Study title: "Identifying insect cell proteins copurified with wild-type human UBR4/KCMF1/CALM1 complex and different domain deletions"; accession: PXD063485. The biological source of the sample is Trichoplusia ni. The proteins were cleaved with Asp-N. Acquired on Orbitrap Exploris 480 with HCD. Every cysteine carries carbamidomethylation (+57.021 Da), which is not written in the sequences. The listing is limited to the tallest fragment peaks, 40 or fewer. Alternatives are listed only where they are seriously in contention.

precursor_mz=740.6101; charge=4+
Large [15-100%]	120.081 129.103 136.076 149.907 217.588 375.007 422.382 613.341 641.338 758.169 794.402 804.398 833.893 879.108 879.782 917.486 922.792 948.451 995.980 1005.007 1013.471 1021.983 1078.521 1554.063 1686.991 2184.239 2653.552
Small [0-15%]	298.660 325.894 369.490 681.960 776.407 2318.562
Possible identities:
* DRALNAYLFTQQCERAERALLNCF, probability 60%
Precursor neutral mass: 2958.411 Da
Interpreted peaks: y13²⁺ (833.893), y15²⁺ (948.451), y16²⁺ (1021.983), y17²⁺ (1078.521), b6 (641.338), b7 (804.398), b8 (917.486), y16-NH3²⁺ (1013.471), a6 (613.341), a7 (776.407), Imm-F (120.081), Imm-Y (136.076)